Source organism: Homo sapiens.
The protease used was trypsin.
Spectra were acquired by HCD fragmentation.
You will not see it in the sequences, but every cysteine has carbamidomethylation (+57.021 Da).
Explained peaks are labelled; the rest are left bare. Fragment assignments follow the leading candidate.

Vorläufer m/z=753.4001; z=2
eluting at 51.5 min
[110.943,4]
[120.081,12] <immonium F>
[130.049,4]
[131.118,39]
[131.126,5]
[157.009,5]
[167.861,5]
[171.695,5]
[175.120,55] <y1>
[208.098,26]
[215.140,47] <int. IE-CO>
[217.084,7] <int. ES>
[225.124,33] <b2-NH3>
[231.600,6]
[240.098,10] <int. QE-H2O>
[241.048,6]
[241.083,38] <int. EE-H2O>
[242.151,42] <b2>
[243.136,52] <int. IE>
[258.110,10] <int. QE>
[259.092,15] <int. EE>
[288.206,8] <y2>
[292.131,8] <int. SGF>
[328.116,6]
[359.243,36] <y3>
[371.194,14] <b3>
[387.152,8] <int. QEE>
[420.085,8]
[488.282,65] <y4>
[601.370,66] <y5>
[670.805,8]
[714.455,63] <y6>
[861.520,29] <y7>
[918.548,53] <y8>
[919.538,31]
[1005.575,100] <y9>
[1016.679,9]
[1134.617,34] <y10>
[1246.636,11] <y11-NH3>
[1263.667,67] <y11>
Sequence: IQEESGFLIEAIR via the M+1 peak - 0.80; else IQ[+0.9840]EESGFLIEAIR - 0.10
Precursor neutral mass: 1504.786 Da (M+1 peak)